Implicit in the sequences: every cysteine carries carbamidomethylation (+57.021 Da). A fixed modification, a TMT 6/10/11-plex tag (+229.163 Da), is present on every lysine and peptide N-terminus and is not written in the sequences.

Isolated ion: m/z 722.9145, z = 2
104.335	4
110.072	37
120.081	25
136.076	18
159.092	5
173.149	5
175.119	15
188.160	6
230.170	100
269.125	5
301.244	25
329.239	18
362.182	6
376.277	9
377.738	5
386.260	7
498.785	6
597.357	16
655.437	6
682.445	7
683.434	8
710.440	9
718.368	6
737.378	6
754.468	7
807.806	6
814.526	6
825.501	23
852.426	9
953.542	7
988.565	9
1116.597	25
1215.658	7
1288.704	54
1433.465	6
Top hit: VGPNLWGLFGR 0.99
Formula: C66[13C]4H106N17[15N]O15
Monoisotopic mass: 1443.8190 Da
Error: -3.1 ppm
Matched intensity: 54%
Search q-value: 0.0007
Protein: Cytochrome c (cyc, Q6IQM2)
Measured neutral mass: 1443.814 Da
What each peak is:
175.119: y1 +R
1116.597: y10
329.239: b1 +V
386.260: b2 +G
597.357: b4 +PN
710.440: b5 +L
953.542: b7 +WG
362.182: y3-NH3
718.368: y6-NH3
301.244: a1
682.445: a5
269.125: internal GPN
120.081: F immonium
159.092: W immonium
230.170: cleaved tag
Probably co-isolated: GLSPVAAYLHIPDIIK/3 at m/z 722.44, with y1 376.277, b5 683.434, b6 754.468, y5 814.526, b7 825.501, b8 988.565

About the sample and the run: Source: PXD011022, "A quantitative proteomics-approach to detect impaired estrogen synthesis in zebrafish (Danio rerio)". Taxonomy: Danio rerio. Sample details: material: liver; time: 21 days exposure. Peptides were generated by digestion with trypsin. Data were collected on Q Exactive.